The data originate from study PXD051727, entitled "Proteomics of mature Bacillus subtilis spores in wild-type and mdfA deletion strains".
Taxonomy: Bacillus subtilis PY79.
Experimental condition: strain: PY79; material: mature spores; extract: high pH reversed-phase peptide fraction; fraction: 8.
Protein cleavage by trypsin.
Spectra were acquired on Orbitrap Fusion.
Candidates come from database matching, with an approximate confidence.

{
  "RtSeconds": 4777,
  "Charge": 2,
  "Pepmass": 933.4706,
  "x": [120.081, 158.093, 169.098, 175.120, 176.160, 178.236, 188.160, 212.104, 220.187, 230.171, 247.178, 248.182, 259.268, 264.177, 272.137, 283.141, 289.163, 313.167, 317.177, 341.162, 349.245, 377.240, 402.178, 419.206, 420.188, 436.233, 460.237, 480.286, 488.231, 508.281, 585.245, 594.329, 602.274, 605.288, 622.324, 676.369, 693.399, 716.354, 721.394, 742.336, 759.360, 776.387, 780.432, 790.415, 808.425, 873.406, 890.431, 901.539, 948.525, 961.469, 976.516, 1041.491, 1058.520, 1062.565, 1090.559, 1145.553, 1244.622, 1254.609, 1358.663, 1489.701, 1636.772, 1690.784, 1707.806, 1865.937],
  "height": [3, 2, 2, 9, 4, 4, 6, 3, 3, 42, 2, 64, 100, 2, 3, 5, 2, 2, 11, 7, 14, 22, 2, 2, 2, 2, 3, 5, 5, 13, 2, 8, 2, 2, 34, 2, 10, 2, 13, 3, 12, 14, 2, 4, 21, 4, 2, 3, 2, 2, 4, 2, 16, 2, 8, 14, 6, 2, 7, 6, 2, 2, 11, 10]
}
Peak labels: intact tag 230.171 | b3 622.324 | b1 377.240 | b5 808.425 | y9 1058.520 | a1 349.245 | y6 776.387 | y10 1145.553 | b4 721.394 | b2 508.281 | y6-NH3 759.360 | p 1865.937 | a4 693.399 | y1 175.120 | a3 594.329 | b8 1090.559 | y12 1358.663 | internal PGW 341.162 | y13 1489.701 | internal PAN 283.141 | a2 480.286 | internal PGWF 488.231 | b7 976.516 | b5-H2O 790.415 | y7-NH3 873.406 | y2-NH3 272.137 | imm F 120.081 | internal NP 212.104 | y9-NH3 1041.491 | y7 890.431 | a5 780.432 | internal PGWFN 602.274 | a8 1062.565 | y3-NH3 419.206 | y3 436.233 | y2 289.163 | y1-NH3 158.093 | a7 948.525 | internal PA 169.098 | y8 961.469
Candidates, best first:
* (tmt)-FMNVSPANPGWFNR (confidence 99%)
Theoretical neutral mass: 1864.9246 Da; Precursor error: +1.1 ppm; Matched intensity: 58%; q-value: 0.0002; Source protein: Transketolase (tkt, P45694); Organism: Bacillus subtilis